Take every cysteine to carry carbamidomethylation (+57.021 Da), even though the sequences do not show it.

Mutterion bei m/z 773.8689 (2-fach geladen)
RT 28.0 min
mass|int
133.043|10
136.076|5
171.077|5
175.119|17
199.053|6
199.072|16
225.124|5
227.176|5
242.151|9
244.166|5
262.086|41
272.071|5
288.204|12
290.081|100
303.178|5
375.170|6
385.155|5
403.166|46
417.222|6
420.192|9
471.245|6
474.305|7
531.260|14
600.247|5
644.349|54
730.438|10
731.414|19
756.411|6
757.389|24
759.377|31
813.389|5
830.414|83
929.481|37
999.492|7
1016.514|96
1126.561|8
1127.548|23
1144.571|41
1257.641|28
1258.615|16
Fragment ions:
- 133.043: a1
- 175.119: y1
- 242.151: int LQ
- 262.086: a2
- 272.071: b2-H2O
- 290.081: b2
- 303.178: y2
- 375.170: a3
- 385.155: b3-H2O
- 403.166: b3
- 417.222: y3
- 531.260: y4
- 600.247: b5-H2O
- 644.349: y5
- 759.377: y6
- 813.389: y7-NH3
- 830.414: y7
- 929.481: y8
- 999.492: y9-NH3
- 1016.514: y9
- 1126.561: y10-H2O
- 1127.548: y10-NH3
- 1144.571: y10
Peptide: CELQSVADLNNQR (confidence 0.99)
Formula: C61H103N21O24S
Calculated monoisotopic mass: 1545.7206 Da
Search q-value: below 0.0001
Observed mass: 1545.723 Da
Order not shown by the fragments: C1-E2

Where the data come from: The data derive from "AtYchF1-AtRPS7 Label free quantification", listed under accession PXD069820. Sample source (organism): Arabidopsis thaliana. Sample details: material: whole seedlings; time: 11 days old. Digestion protease: trypsin. The instrument in this experiment was Orbitrap Fusion Lumos; ions were fragmented by HCD.